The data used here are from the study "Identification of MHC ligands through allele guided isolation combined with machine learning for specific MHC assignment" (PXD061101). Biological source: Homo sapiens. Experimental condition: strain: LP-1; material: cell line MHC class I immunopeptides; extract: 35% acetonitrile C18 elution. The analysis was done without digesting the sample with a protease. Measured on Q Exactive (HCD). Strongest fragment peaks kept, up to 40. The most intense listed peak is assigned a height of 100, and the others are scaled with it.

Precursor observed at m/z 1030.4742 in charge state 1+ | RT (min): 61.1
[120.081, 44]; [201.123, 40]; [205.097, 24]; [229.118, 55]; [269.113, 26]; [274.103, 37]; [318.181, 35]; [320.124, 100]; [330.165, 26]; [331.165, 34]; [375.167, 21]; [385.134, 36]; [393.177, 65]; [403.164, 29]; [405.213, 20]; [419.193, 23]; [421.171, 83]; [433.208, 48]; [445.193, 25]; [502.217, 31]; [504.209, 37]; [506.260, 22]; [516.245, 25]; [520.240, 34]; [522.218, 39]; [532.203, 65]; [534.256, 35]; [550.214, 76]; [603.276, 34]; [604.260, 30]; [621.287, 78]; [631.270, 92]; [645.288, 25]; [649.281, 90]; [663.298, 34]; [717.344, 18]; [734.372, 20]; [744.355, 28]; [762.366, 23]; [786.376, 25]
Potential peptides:
1. VETDGFISY | 99%
PTMs: none; Formula: C47H67N9O17; Precursor mass error: +1.4 ppm; Explained intensity: 55%; Backbone bonds with an ion: 6 of 8; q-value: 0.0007; From protein: Ribonuclease P protein subunit p29 (POP4, O95707); Residues whose order the peaks leave open: V1-E2, S8-Y9
Peak annotations: Imm-F = 120.08, a(2) = 201.12, b(2) = 229.12, y(2) = 269.11, int TDG = 274.10, int GFI = 318.18, int DGF = 320.12, b(3) = 330.17, int GFIS = 405.21, int TDGF = 421.17, int DGFI = 433.21, b(4) = 445.19, b(5) = 502.22, a(6) = 621.29, b(6)-H2O = 631.27, b(6) = 649.28, a(7) = 734.37, b(7)-H2O = 744.36, b(7) = 762.37